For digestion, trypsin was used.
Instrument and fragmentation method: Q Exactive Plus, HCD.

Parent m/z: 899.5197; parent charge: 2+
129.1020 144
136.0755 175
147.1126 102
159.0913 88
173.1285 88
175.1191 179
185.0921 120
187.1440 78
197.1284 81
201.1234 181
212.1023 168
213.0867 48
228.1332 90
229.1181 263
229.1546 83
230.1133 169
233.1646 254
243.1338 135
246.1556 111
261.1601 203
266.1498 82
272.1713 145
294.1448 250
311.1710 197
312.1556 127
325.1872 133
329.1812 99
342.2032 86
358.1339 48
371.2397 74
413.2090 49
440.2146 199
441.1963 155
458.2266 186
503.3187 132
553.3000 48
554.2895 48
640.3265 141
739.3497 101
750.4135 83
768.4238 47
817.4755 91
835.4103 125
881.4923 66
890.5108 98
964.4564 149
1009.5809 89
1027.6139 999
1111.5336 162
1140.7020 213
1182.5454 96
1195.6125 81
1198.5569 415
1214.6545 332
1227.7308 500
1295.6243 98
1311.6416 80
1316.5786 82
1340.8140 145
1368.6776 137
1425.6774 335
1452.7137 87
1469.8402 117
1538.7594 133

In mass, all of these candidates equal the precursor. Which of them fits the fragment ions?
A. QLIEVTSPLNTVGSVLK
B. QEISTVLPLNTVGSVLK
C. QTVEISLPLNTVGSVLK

C fits best.

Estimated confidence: 0.99
Marked peaks:
147.1126 y1
503.3187 y5
817.4755 y8
1027.6139 y10
1140.7020 y11
1227.7308 y12
1340.8140 y13
230.1133 b2
329.1812 b3
458.2266 b4
129.1020 y1-H2O
212.1023 b2-H2O
213.0867 b2-NH3
311.1710 b3-H2O
312.1556 b3-NH3
440.2146 b4-H2O
441.1963 b4-NH3
553.3000 b5-H2O
640.3265 b6-H2O
890.5108 precursor-H2O²⁺
173.1285 int. TV-CO
201.1234 int. TV
228.1332 int. LN
229.1181 int. VE
243.1338 int. EI
325.1872 int. PLN
342.2032 int. VEI